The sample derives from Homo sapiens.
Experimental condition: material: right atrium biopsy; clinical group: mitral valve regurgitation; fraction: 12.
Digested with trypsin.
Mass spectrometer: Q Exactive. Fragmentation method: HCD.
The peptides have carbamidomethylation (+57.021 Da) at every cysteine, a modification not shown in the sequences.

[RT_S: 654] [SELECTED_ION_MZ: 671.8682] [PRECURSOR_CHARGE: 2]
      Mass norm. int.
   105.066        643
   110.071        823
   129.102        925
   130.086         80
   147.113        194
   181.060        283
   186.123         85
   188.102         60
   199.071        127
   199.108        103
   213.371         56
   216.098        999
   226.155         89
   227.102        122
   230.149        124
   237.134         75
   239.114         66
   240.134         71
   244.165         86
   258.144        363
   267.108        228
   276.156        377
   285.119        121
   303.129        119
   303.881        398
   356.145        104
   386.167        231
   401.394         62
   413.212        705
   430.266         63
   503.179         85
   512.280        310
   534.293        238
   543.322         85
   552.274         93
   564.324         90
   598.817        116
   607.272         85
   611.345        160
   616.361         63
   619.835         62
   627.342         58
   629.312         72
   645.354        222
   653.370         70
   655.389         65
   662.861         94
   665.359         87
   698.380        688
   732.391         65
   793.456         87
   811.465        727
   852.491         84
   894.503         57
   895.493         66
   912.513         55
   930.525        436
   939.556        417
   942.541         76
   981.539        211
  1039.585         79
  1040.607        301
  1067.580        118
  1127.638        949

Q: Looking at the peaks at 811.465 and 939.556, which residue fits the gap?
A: Observed 128.091, residue mass 128.095, matched to lysine (K).

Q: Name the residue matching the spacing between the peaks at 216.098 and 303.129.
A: A difference of 87.031 is observed; it matches serine (S), residue mass 87.032.

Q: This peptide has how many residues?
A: Its length is 12 residues.

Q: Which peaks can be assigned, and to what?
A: y1 = 147.113, y2 = 276.156, y3 = 413.212, y4 = 512.280, y5 = 611.345, y6 = 698.380, y7 = 811.465, y8 = 939.556, y9 = 1040.607, y10 = 1127.638, y10^2+ = 564.324, b2 = 216.098, b3 = 303.129, b6 = 645.354, b7 = 732.391, b9 = 930.525, b10 = 1067.580, b10^2+ = 534.293, b11^2+ = 598.817, y1-H2O = 129.102, y1-NH3 = 130.086, y2-H2O = 258.144, y7-H2O = 793.456, y11-NH3^2+ = 619.835, b2-NH3 = 199.071, b3-H2O = 285.119, b4-H2O = 386.167, b6-H2O = 627.342, b9-H2O = 912.513, a2 = 188.102, a10 = 1039.585, precursor-H2O^2+ = 662.861, TK internal = 230.149, VH internal = 237.134, HE-CO internal = 239.114, HE internal = 267.108, STKL internal = 430.266, H immonium = 110.071

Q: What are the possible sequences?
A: SQSTKLSVVHEK (near certain)

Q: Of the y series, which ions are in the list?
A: y1, y2, y3, y4, y5, y6, y7, y8, y9 and y10.

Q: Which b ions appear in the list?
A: b2, b3, b6, b7, b9, b10 and b11.